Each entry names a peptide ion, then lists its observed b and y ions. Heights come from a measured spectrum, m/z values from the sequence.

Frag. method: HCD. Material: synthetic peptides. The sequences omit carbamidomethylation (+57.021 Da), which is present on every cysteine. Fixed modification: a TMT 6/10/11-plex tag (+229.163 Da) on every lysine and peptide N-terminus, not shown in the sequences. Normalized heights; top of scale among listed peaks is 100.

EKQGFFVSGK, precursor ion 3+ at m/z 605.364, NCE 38
(358.739,12) [b2^2+]
(359.213,14) [b1]
(376.276,15) [y1]
(422.768,20) [b3^2+]
(433.297,36) [y2]
(451.279,43) [b4^2+]
(520.329,100) [y3]
(524.813,80) [b5^2+]
(598.347,90) [b6^2+]
(619.398,49) [y4]
(647.882,29) [b7^2+]
(691.398,10) [b8^2+]
(716.471,3) [b2]
(719.908,4) [b9^2+]
(728.440,14) [y9^2+]
(766.466,27) [y5]
(844.529,3) [b3]
(901.551,5) [b4]
(913.534,6) [y6]
(970.556,13) [y7]
(1048.619,6) [b5]
(1098.615,5) [y8]
(1195.688,8) [b6]
(1294.756,3) [b7]

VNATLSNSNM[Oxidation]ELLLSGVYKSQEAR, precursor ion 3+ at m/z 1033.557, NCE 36
(175.119,20) [y1]
(246.156,32) [y2]
(329.239,32) [b1]
(443.282,24) [b2]
(503.257,8) [y4]
(514.319,24) [b3]
(555.809,8) [y7^2+]
(590.289,20) [y5]
(605.343,4) [y8^2+]
(615.366,40) [b4]
(633.854,16) [y9^2+]
(677.370,20) [y10^2+]
(728.450,56) [b5]
(733.912,20) [y11^2+]
(790.454,16) [y12^2+]
(815.482,32) [b6]
(846.996,20) [y13^2+]
(911.517,20) [y14^2+]
(929.525,32) [b7]
(947.547,12) [y6]
(1016.557,20) [b8]
(1085.572,4) [y17^2+]
(1110.610,36) [y7]
(1130.600,24) [b9]
(1186.110,4) [y19^2+]
(1209.679,12) [y8]
(1266.700,44) [y9]
(1353.732,100) [y10]
(1385.716,4) [y23^2+]
(1406.678,8) [b11]
(1466.816,52) [y11]
(1519.762,4) [b12]
(1579.901,24) [y12]
(1692.985,8) [y13]

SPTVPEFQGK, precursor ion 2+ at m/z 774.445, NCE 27
(317.202,78) [b1]
(376.276,6) [y1]
(433.297,16) [y2]
(467.763,11) [y6^2+]
(515.303,14) [b3]
(517.298,3) [y7^2+]
(561.356,9) [y3]
(614.371,91) [b4]
(616.348,23) [y9^2+]
(708.424,15) [y4]
(840.466,10) [b6]
(934.520,100) [y6]
(987.535,3) [b7]
(1033.588,5) [y7]
(1115.593,3) [b8]
(1134.636,2) [y8]
(1231.688,33) [y9]

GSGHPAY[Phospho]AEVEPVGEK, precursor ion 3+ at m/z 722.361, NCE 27
(284.656,2) [b4^2+]
(368.701,6) [b6^2+]
(376.276,10) [y1]
(379.734,30) [y5^2+]
(444.255,3) [y6^2+]
(490.215,15) [b7^2+]
(505.318,3) [y2]
(525.734,20) [b8^2+]
(562.340,23) [y3]
(568.304,18) [b4]
(590.255,61) [b9^2+]
(639.789,44) [b10^2+]
(661.408,6) [y4]
(704.311,100) [b11^2+]
(736.394,1) [b6]
(752.837,8) [b12^2+]
(758.461,66) [y5]
(799.389,9) [y12^2+]
(802.371,5) [b13^2+]
(887.504,17) [y6]
(895.403,2) [b15^2+]
(986.572,5) [y7]
(1050.461,2) [b8]
(1115.615,2) [y8]
(1179.503,2) [b9]
(1186.652,3) [y9]
(1278.572,2) [b10]
(1407.614,8) [b11]
(1429.681,1) [y10]

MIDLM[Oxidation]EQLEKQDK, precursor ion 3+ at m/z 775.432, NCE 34
(361.211,38) [b1]
(376.276,100) [y1]
(474.295,25) [b2]
(488.813,38) [y4^2+]
(491.303,12) [y2]
(553.335,12) [y5^2+]
(589.322,75) [b3]
(609.877,12) [y6^2+]
(619.361,25) [y3]
(673.906,25) [y7^2+]
(702.406,25) [b4]
(738.427,25) [y8^2+]
(868.487,25) [y10^2+]
(975.010,12) [b12^2+]